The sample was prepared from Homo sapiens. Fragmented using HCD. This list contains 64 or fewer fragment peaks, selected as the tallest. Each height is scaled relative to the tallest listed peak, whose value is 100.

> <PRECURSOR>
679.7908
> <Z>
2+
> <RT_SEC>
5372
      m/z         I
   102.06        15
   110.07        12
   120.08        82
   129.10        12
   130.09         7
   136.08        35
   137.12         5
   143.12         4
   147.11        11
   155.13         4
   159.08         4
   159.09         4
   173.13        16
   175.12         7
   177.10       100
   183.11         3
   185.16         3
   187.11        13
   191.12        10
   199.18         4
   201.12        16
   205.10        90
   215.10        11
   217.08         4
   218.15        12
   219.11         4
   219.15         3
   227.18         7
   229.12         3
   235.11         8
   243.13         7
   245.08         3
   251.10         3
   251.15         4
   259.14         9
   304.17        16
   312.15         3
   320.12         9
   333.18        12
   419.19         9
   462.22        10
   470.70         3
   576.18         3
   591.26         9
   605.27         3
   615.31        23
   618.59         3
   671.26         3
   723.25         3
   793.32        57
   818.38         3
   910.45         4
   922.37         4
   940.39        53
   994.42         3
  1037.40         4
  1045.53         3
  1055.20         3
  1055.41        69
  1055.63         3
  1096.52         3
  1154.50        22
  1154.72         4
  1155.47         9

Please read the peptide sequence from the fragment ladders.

The precursor, m/z 679.7908 with charge state 2+, has neutral mass 1357.567 Da.

y ions read from the C-terminal end; the starting point is water plus a proton (19.018):
y1 147.11: +128.09 = K
y2 218.15: +71.04 = A
y3 333.18: +115.03 = D
y4 462.22: +129.04 = E
y5 591.26: +129.04 = E
y7 793.32: +202.06 = tentatively A + M, or D + S, order unknown
y8 940.39: +147.07 = F
y9 1055.41: +115.02 = D
Taking the last y ion from MH+ leaves 303.16 = tentatively F + R, order unknown

Reading the b ions from the N-terminus, with a proton (1.007) as the start:
b2 205.10: +204.09 = tentatively F + G, order unknown
b3 304.17: +99.07 = V
b4 419.19: +115.02 = D

That gives [204.09]VDF[202.06]EEDAK; these steps do not settle the rest.

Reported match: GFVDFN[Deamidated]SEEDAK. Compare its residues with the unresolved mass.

Gap 204.09 -> GF (204.090)
Gap 202.06 -> N[Deamidated]S (202.059)
Calculated mass 1357.567 Da; observed 1357.567 Da.

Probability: 0.99
Identified fragments: y1 (147.11), y2 (218.15), y3 (333.18), y4 (462.22), y5 (591.26), y7 (793.32), y8 (940.39), y8²⁺ (470.70), y9 (1055.41), b2 (205.10), b3 (304.17), b4 (419.19), y1-H2O (129.10), y1-NH3 (130.09), y2-NH3 (201.12), a2 (177.10), internal VD-CO (187.11), internal VD (215.10), internal SE (217.08), internal ED (245.08), imm. E (102.06), imm. F (120.08)